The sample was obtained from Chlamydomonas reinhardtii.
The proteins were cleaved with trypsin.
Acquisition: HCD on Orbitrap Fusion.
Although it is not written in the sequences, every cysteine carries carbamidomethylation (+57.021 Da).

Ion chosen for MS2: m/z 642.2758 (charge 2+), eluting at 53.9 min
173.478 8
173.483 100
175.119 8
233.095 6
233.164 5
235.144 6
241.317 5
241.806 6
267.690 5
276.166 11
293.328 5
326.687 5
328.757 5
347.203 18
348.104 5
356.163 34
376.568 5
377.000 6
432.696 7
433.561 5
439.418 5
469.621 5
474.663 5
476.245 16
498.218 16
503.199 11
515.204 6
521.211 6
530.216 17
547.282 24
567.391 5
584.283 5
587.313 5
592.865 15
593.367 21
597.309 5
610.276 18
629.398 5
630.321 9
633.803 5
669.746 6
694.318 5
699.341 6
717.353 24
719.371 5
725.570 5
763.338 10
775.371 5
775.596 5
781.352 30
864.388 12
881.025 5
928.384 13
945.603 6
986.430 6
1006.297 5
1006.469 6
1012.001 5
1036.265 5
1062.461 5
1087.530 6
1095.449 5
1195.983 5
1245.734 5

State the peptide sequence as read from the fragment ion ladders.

Precursor m/z = 642.2758, charge = 2+, neutral mass = 1282.537 Da.

y series, reading in from the C-terminus, initial value water plus a proton (19.018):
y1 175.119: +156.101 = R
y2 276.166: +101.047 = T
y3 347.203: +71.037 = A
y4 476.245: +129.042 = E
y5 547.282: +71.037 = A
y6 694.318: +147.036 = M(+15.99)
y7 781.352: +87.034 = S
y8 928.384: +147.032 = M(+15.99)
Intact peptide (MH+) less the final y ion: 355.16 = unidentified residues

b series (read from the N-terminus; start 1.007, a proton):
b? 356.163: +355.156 = unidentified residues
b? 503.199: +147.036 = M(+15.99)

From these steps alone: {355.156}M(ox)SM(ox)AEATR.

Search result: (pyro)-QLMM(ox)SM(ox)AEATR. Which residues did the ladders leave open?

(pyro)-QLM weighs 355.157, for the gap of 355.156.
Calculated mass 1282.536 Da; observed 1282.537 Da.

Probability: 0.99
Marked peaks: y1 175.119 | y2 276.166 | y3 347.203 | b3 356.163 | y4 476.245 | y9-CH4SO++ 498.218 | b4 503.199 | y9-H2O++ 521.211 | y9++ 530.216 | y5 547.282 | precursor-CH4SO++ 610.276 | y6-CH4SO 630.321 | y6 694.318 | y7-CH4SO 717.353 | y7-H2O 763.338 | y7 781.352 | y8-CH4SO 864.388 | y8 928.384